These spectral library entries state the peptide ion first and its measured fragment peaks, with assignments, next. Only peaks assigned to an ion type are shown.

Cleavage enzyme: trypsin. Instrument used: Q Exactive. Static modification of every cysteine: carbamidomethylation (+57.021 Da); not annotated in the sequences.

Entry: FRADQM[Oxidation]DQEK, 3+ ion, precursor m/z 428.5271
101.071 = 14 [imm. Q]; 102.055 = 6 [imm. E]; 120.081 = 49 [imm. F]; 129.102 = 52 [y1-18]; 130.086 = 26 [y1-17]; 147.113 = 27 [y1]
258.145 = 21 [y2-18]; 276.156 = 12 [y2]; 287.151 = 35 [b2-17]; 304.178 = 18 [b2]; 387.187 = 30 [y3-17]; 404.215 = 5 [y3]
472.233 = 5 [b4-18]; 473.216 = 8 [b4-17]; 490.241 = 100 [b4]; 501.232 = 7 [y4-18]; 519.240 = 40 [y4]; 601.276 = 6 [b5-17]
602.279 = 17 [y5-64]; 618.301 = 60 [b5]; 666.279 = 8 [y5]
Assignment confidence: 99%

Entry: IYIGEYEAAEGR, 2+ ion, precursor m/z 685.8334
102.055 = 2 [imm. E]; 136.076 = 37 [imm. Y]; 143.118 = 2 [int. IG-28]; 158.093 = 1 [y1-17]; 171.113 = 3 [int. IG]; 175.119 = 5 [y1]
187.072 = 2 [int. GE]; 201.087 = 1 [int. EA]; 232.141 = 11 [y2]; 249.160 = 55 [a2]; 277.155 = 28 [b2]; 293.113 = 3 [int. EY]
300.156 = 5 [int. IGE]; 334.176 = 2 [int. YIG]; 350.135 = 2 [int. GEY]; 361.182 = 3 [y3]; 364.150 = 2 [int. YEA]; 432.220 = 5 [y4]
463.219 = 2 [int. YIGE]; 479.178 = 1 [int. GEYE]; 503.258 = 18 [y5]; 614.289 = 2 [y6-18]; 632.299 = 15 [y6]; 795.363 = 34 [y7]
906.395 = 2 [y8-18]; 924.405 = 12 [y8]; 981.427 = 100 [y9]; 1076.503 = 1 [y10-18]; 1077.491 = 1 [y10-17]; 1094.514 = 64 [y10]
1257.576 = 8 [y11]
Assignment confidence: 99%

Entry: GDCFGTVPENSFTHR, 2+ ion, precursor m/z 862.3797
120.080 = 3 [imm. F]; 133.043 = 4 [imm. C(cam)]; 173.056 = 1 [b2]; 175.119 = 4 [y1]; 276.065 = 1 [int. DC]; 280.112 = 3 [int. CF-28]
305.092 = 1 [a3]; 308.106 = 2 [int. CF]; 312.177 = 1 [y2]; 333.087 = 7 [b3]; 365.128 = 2 [int. CFG]; 413.226 = 2 [y3]
560.297 = 1 [y4]; 620.214 = 3 [b6-18]; 638.225 = 1 [b6]; 647.325 = 2 [y5]; 719.281 = 3 [b7-18]; 744.348 = 1 [y6-17]
761.369 = 6 [y6]; 890.411 = 2 [y7]; 969.452 = 3 [y8-18]; 970.441 = 8 [y8-17]; 987.465 = 100 [y8]; 1086.534 = 13 [y9]
1187.583 = 8 [y10]; 1226.593 = 2 [y11-18]; 1244.603 = 20 [y11]; 1391.673 = 5 [y12]
Assignment confidence: 99%

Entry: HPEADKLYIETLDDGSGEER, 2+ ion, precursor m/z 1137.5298
175.118 = 8 [y1]; 227.103 = 4 [int. PE]; 235.119 = 39 [b2]; 298.140 = 3 [int. PEA]; 304.162 = 10 [y2]; 346.151 = 62 [b3-18]
413.167 = 13 [int. PEAD]; 435.200 = 3 [b4]; 532.216 = 13 [b5-18]; 541.261 = 8 [int. PEADK]; 634.279 = 81 [y6]; 654.347 = 2 [int. PEADKL]
660.313 = 3 [b6-18]; 749.305 = 40 [y7]; 773.393 = 5 [b7-18]; 864.329 = 5 [y8]; 954.468 = 3 [b8]; 977.417 = 5 [y9]
1068.994 = 9 [y19^2]; 1069.505 = 19 [y19^2 13C]; 1078.460 = 21 [y10]; 1207.504 = 31 [y11]; 1320.593 = 36 [y12]; 1483.652 = 80 [y13]
1596.730 = 10 [y14]; 1640.777 = 5 [b14]; 1724.822 = 18 [y15]; 1839.857 = 5 [y16]; 1910.891 = 37 [y17]; 2039.927 = 24 [y18]
2136.968 = 5 [y19]; 2274.051 = 100 [parent]
Assignment confidence: 99%